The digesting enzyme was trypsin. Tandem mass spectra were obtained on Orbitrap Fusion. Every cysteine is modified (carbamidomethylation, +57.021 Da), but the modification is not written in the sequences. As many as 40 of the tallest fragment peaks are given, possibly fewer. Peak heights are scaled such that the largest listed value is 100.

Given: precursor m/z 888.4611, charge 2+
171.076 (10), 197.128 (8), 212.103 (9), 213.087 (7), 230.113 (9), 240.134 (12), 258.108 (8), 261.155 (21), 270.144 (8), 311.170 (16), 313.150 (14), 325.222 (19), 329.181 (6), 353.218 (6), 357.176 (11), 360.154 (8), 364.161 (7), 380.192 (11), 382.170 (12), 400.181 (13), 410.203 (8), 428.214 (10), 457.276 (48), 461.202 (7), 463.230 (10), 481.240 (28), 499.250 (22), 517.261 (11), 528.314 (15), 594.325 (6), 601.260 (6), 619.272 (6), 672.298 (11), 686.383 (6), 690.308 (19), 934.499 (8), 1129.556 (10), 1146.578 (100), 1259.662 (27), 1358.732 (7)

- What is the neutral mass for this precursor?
  1774.908 Da, from (m/z − 1.00728) × 2.

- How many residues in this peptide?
  Residue count: 18.

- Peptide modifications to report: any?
  No, nothing to report.

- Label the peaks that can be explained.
  int(PV) (197.128); b3-H2O (212.103); int(PD) (213.087); b3 (230.113); int(AAP) (240.134); y2 (261.155); b4-H2O (313.150); int(PVK) (325.222); int(PDF) (360.154); b5-H2O (400.181); y4 (457.276); int(PDFT) (461.202); b6-H2O (499.250); b6 (517.261); y5 (528.314); int(PDFTSA) (619.272); y7 (686.383); y9 (934.499); y11-NH3 (1129.556); y11 (1146.578); y12 (1259.662); y13 (1358.732)

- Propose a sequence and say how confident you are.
  AASTSVIPDFTSAAPVKN
Confidence: 0.99